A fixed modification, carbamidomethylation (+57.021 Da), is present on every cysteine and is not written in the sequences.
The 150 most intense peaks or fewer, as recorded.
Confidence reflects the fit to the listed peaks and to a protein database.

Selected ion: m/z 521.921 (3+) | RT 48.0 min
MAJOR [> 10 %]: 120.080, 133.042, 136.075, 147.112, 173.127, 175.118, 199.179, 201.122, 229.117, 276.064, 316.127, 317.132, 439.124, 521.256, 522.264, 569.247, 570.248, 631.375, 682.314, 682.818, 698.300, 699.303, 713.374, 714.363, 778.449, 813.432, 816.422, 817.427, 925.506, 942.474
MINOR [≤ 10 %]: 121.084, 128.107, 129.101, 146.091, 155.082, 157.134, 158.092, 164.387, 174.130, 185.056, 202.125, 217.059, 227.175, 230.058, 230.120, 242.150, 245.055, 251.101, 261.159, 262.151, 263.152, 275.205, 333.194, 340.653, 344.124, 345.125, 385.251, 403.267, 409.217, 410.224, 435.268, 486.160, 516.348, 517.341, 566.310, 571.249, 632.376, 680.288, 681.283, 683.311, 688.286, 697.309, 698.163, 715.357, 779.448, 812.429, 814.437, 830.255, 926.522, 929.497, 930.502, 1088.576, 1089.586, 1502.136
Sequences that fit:
#1 SICDYFFDIQKK, confident, 99%
PTMs: only the fixed ones | Calculated mass: 1562.7439 Da | Intensity explained: 40% | Backbone bonds with an ion: 9 of 11 | Source protein: MHD domain-containing protein (apm-3, Q20736) | Taxon: Caenorhabditis elegans
What each peak is: y1 (147.112) | y2 (275.205) | y3 (403.267) | y4 (516.348) | y5 (631.375) | y6 (778.449) | y7 (925.506) | y8 (1088.576) | y10++ (682.314) | b2 (201.122) | y1-H2O (129.101) | y3-H2O (385.251) | a2 (173.127) | int(CDY) (439.124) | immonium F (120.080) | immonium C(cam) (133.042) | immonium Y (136.075) | immonium F isotope (121.084) | a2 isotope (174.130) | b2 isotope (202.125) | y5 isotope (632.376) | y10++ isotope (682.818) | y6 isotope (779.448) | y8 isotope (1089.586)

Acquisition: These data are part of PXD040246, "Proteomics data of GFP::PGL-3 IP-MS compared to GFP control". The material is from Caenorhabditis elegans. Experimental condition: material: embryos; treatment: heat stress (26 °C); extract: GFP-Trap immunoprecipitation. The proteins were cleaved with trypsin. The instrument was Orbitrap Exploris 480, and the fragmentation method was HCD.